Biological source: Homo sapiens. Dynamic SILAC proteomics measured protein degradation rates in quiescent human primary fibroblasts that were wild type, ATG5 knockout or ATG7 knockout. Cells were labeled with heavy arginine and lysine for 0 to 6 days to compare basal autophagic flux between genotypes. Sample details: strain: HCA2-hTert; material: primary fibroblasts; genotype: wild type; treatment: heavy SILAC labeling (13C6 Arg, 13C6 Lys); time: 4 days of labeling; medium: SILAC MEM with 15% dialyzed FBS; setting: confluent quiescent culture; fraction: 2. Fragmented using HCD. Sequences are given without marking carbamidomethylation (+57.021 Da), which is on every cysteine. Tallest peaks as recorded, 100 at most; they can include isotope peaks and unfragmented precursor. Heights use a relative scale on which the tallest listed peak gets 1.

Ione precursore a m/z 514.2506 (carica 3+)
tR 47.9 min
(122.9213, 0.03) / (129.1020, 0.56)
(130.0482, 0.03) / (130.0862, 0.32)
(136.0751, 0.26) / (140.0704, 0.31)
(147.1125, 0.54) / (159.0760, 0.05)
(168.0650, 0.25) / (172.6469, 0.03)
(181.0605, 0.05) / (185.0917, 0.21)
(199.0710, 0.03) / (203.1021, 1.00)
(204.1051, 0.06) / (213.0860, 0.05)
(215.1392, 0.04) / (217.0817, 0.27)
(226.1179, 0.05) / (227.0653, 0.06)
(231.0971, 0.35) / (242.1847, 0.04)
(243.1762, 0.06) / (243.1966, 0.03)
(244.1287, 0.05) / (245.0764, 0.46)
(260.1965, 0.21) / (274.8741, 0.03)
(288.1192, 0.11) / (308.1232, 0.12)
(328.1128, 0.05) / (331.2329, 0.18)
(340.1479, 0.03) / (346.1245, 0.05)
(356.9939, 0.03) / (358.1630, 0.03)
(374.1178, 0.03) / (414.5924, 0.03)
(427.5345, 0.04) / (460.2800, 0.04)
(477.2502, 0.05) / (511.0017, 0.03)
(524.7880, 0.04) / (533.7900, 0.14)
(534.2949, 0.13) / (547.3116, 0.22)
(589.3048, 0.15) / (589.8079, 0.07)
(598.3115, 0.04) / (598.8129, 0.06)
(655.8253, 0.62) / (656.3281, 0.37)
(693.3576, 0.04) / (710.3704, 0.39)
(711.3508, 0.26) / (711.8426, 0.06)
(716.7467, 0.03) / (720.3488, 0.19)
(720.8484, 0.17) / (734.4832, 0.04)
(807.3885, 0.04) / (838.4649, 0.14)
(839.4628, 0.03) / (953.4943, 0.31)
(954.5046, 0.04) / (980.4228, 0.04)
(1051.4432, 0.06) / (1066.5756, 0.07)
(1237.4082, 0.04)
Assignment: TEDELDKYSEALK
How sure: almost certain
Mods: none; Precursor mass error: -0.3 ppm; Intensity explained: 80%; Cleavages seen: 12 of 12; Order not shown by the fragments: none
Peak labels: a2+ at 203.10; y11++ at 655.83; y1-H2O+ at 129.10; y1+ at 147.11; internal ED at 245.08; y6+ at 710.37; y11++ M+1 at 656.33; b2+ at 231.10; y1-NH3+ at 130.09; y8+ at 953.49; internal SE at 217.08; imm Y at 136.08; y5+ at 547.31; y2+ at 260.20; y12++ at 720.35; y3+ at 331.23; y12++ M+1 at 720.85; y10-H2O++ at 589.30; y9++ at 533.79; y7+ at 838.46; y9++ M+1 at 534.29; internal SEA at 288.12; y9+ at 1066.58; y10-H2O++ M+1 at 589.81; internal ED-H2O at 227.07; y10++ M+1 at 598.81; a2+ M+1 at 204.11; internal DK at 244.13; b3-H2O+ at 328.11; y8++ at 477.25; b2-H2O+ at 213.09; b3+ at 346.12; y2-H2O+ at 242.18; y4+ at 460.28; y8+ M+1 at 954.50; y10++ at 598.31; y9-H2O++ at 524.79; internal EDE at 374.12; internal DEL at 358.16; y7+ M+1 at 839.46; internal DEL-H2O at 340.15; internal SE-H2O at 199.07